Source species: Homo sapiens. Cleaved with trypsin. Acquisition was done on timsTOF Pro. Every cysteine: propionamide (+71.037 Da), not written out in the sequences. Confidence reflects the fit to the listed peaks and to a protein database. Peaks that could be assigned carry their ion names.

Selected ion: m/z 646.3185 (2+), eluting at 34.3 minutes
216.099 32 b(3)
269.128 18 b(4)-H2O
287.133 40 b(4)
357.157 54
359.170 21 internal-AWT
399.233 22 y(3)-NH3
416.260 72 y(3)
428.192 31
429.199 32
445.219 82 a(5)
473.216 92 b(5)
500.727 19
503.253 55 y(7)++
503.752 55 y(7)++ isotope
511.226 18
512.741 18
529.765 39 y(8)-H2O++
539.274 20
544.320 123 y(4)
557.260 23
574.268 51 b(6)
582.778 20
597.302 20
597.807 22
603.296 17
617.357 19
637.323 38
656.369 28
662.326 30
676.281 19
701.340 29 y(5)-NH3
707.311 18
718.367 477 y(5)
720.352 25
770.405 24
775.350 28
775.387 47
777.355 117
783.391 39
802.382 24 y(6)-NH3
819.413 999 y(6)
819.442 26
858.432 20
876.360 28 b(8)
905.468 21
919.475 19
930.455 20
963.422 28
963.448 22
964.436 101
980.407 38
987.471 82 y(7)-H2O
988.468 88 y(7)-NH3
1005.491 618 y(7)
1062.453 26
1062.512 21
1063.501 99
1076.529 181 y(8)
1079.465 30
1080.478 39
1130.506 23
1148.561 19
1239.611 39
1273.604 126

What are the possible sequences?
SGAAWTCQQLR, near certain, 99%

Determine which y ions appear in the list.
y3, y4, y5, y6, y7 and y8.

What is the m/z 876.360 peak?
m/z 876.360 is b(8): the first 8 residues (SGAAWTCQ), charge 1+.

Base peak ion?
Ion y(6) is the peak at m/z 819.413: the last 6 residues (TCQQLR), charge 1+.